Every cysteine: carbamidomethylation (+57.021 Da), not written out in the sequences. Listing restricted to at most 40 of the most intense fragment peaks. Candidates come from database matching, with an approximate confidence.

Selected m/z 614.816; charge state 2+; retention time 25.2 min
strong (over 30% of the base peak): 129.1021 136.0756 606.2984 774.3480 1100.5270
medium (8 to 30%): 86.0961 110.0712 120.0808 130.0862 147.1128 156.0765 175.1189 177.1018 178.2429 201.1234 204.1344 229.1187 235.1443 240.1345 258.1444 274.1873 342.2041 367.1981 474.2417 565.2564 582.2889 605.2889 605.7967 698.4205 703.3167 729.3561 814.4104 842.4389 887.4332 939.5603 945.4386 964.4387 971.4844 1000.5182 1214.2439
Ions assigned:
y(1) 147.1128
y(2) 204.1344
y(3) 367.1981
y(5) 582.2889
y(6) 729.3561
y(7) 842.4389
y(8) 971.4844
y(9) 1100.5270
b(2) 258.1444
y(1)-18 129.1021
y(1)-17 130.0862
y(5)-17 565.2564
b(2)-18 240.1345
prec-17^2 606.2984
imm(L/I) 86.0961
imm(F) 120.0808
imm(Y) 136.0756
ID: KEEIFSQYGK - very strong
Calculated mass: 1227.6136 Da | Bond coverage: 8 of 9 | Protein: Small ribosomal subunit protein uS15 (rpsO, A0A0T7ANA3) | Residues the ladder does not order: S6-Q7

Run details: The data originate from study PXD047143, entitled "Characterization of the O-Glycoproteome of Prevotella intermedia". The material is from Prevotella intermedia ATCC 25611 = DSM 20706. Recorded for this sample: strain: ATCC 25611. Protease for the digest: trypsin. Fragmentation: HCD; instrument: Orbitrap Fusion Lumos.